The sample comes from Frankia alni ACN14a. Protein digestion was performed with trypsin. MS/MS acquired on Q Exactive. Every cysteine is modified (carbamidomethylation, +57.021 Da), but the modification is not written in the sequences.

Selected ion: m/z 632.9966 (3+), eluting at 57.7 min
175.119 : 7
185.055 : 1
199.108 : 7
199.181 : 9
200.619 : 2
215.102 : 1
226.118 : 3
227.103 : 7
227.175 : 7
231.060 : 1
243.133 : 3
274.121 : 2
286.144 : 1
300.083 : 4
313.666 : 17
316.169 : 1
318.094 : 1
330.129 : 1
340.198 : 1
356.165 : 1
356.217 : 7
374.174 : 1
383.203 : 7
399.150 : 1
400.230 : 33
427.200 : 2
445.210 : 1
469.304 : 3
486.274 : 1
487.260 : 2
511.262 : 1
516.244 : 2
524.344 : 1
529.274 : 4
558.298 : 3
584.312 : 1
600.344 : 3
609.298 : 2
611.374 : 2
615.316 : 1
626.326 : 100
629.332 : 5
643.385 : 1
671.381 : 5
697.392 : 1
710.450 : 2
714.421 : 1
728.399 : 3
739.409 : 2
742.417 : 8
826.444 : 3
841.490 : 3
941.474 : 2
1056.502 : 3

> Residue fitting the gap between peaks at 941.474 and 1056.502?
The step is 115.028; aspartate (D) has residue mass 115.027 and matches it.

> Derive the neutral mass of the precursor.
It is 1895.968 Da, since (m/z − 1.00728) × 3 gives that value.

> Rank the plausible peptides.
LLELMAAVDDSIPEPQR
ID confidence: near certain, 99%

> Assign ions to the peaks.
y1	175.12
internal PE-CO	199.11
a2	199.18
y3++	200.62
internal VD	215.10
internal PQ	226.12
internal PE	227.10
b2	227.18
internal DD	231.06
internal LE	243.13
internal MAA	274.12
internal DDS-H2O	300.08
y5++	313.67
internal LMA	316.17
internal DDS	318.09
internal VDD	330.13
internal ELM-H2O	356.17
b3	356.22
internal ELM	374.17
y3-NH3	383.20
y3	400.23
internal ELMA	445.21
b4	469.30
internal LELM	487.26
y4-H2O	511.26
y4	529.27
b5	600.34
y5-NH3	609.30
y5	626.33
a6	643.39
b6	671.38
a7	714.42
y6	739.41
b7	742.42
y7	826.44
b8	841.49
y8	941.47
y9	1056.50

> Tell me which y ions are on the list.
y1, y3, y4, y5, y6, y7, y8 and y9.

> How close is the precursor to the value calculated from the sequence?
Against the calculated m/z of 632.9960, the error is +0.9 ppm.

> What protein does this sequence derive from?
Elongation factor Tu (tuf, Q0RRS3), residues 191 to 207.